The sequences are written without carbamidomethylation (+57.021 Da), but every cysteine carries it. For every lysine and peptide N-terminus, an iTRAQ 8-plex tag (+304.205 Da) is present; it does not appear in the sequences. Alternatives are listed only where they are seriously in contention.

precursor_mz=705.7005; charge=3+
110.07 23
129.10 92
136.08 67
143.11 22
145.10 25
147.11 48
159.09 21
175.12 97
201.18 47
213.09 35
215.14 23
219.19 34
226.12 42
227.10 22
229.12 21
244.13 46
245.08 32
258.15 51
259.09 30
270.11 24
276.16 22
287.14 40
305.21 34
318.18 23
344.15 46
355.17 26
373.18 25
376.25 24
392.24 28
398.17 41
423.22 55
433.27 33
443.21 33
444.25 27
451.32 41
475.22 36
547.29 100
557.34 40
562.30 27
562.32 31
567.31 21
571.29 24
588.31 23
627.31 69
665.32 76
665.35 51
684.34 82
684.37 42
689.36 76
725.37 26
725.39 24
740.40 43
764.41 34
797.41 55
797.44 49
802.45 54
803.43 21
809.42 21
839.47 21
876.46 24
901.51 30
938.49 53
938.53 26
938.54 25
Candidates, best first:
#1 QEYVGGLSTSEIPQFR, 90%
Formula: C87[13C]7H147N24[15N]O30
Precursor error: -7.3 ppm
Backbone bonds with an ion: 7 of 15
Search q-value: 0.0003
Protein: Dihydropyrimidine dehydrogenase [NADP(+)] (DPYD, A0ABI7YEE6)
Precursor neutral mass: 2114.080 Da
Order not fixed by the main ion series: V4-G6, L7-T9, S10-I12, P13-F15
Ions assigned: Y immonium at 136.08, y1 at 175.12, b1 at 433.27, y4 at 547.29, b2 at 562.32, b3 at 725.37, y7 at 876.46, b6 at 938.49

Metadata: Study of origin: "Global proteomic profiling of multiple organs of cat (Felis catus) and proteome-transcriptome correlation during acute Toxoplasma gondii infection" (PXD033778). In terms of species, the sample is from Felis catus. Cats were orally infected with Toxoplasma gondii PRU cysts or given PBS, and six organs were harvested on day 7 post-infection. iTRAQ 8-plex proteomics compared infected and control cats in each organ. Proteins were cut into peptides with trypsin. Spectra were acquired on TripleTOF 5600.